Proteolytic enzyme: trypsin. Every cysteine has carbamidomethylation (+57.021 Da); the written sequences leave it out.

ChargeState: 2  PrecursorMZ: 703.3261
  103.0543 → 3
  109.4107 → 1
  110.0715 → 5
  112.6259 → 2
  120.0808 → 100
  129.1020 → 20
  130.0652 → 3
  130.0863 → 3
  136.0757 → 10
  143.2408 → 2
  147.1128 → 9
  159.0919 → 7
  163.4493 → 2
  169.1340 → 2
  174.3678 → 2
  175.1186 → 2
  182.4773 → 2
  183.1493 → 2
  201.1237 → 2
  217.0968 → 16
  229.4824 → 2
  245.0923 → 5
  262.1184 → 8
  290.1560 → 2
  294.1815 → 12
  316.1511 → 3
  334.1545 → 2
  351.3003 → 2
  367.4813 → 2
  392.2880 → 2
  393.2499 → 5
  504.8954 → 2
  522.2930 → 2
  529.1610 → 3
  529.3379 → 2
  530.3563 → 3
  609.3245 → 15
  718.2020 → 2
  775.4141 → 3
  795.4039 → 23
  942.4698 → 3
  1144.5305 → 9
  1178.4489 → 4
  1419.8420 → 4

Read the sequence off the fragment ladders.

Precursor at m/z 703.3261 and 2+, hence neutral mass 1404.638 Da.

Reading from the C-terminal end, the y series starts at water plus a proton (19.018):
y1 147.1128: +128.0950 = K
y2 294.1815: +147.0687 = F
y3 393.2499: +99.0684 = V
y4 522.2930: +129.0431 = E
y5 609.3245: +87.0315 = S
y6 795.4039: +186.0794 = W
y7 942.4698: +147.0659 = F
y9 1144.5305: +202.0607 = a gap consistent with A + M, or D + S
Step from the final y ion to the whole peptide (MH+): 261.11 = a gap consistent with F + N

Result: [gap 261.11][gap 202.0607]FWSEVFK, incomplete where a mass is shown.

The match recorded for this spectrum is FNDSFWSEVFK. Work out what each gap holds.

261.11 Da is FN, whose residues add up to 261.111.
202.0607 Da is DS, whose residues add up to 202.059.
Whole peptide: calculated 1404.635 Da, measured 1404.638.

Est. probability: 99%
Ion assignments: 120.08 [imm. F], 129.10 [y1-H2O], 130.09 [y1-NH3], 147.11 [y1], 159.09 [imm. W], 245.09 [b2-NH3], 262.12 [b2], 294.18 [y2], 316.15 [internal SEV], 334.15 [internal FW], 393.25 [y3], 522.29 [y4], 609.32 [y5], 795.40 [y6], 942.47 [y7], 1144.53 [y9]